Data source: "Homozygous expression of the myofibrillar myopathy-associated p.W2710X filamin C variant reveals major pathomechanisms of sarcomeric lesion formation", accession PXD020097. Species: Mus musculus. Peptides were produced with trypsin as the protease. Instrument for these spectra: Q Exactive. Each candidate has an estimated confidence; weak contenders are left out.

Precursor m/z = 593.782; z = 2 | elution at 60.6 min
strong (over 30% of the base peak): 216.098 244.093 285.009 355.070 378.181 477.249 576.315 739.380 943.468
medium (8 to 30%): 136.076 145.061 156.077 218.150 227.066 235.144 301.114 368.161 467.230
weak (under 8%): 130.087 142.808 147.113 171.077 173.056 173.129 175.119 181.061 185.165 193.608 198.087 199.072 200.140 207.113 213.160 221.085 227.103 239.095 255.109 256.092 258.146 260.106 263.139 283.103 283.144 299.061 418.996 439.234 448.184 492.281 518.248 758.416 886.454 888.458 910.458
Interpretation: (cam)-DAGFYVVC(cam)AK, moderate, 80% or D(cam)AGFYVVC(cam)AK, very low, 10%
The site of the modification is ambiguous.
Precursor neutral mass: 1185.549 Da
Assignments for the first candidate: {"130.087": "y1-NH3", "136.076": "Imm-Y", "145.061": "a1", "147.113": "y1", "173.056": "b1", "200.140": "y2-H2O", "216.098": "a2", "218.150": "y2", "235.144": "int(YV-CO)", "244.093": "b2", "260.106": "int(VC(cam))", "263.139": "int(YV)", "283.103": "b3-H2O", "301.114": "b3", "368.161": "int(GFY)", "378.181": "y3", "448.184": "b4", "467.230": "int(GFYV)", "477.249": "y4", "576.315": "y5", "739.380": "y6", "886.454": "y7", "943.468": "y8"}